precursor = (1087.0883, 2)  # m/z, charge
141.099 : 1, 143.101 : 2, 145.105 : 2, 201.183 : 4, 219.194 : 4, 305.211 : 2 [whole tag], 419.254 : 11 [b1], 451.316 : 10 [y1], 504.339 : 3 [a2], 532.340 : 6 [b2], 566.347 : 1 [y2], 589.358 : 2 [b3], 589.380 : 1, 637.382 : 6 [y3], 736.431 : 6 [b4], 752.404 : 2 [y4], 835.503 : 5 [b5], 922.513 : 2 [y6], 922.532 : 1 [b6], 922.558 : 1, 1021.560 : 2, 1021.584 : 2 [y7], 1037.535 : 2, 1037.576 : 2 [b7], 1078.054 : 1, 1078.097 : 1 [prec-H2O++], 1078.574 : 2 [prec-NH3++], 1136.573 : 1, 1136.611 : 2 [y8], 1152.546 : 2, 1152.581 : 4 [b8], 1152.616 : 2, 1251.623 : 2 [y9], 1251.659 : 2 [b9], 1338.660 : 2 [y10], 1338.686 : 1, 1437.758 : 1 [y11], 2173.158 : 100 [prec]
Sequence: [iTRAQ8plex]-NIGFVSDDVGLDADK[iTRAQ8plex]
Estimated confidence: almost certain
Other possibilities: none in contention
Modified residues: an iTRAQ 8-plex tag on the N-terminus and an iTRAQ 8-plex tag on K15 | Calculated mass: 2172.1524 Da | Precursor mass error: +4.4 ppm | Share of listed intensity explained: 87% | Backbone bonds with an ion: 13 of 14 | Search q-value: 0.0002 | Order not fixed by the main ion series: G10-L11

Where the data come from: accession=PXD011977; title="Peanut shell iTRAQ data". The sample originates from Arachis hypogaea. Sample conditions: run type: fraction series; material: shell; extract: high-pH reversed-phase peptide fraction; itraq channels: mixed treatment conditions. Digestion: trypsin. For these measurements the instrument was TripleTOF 5600.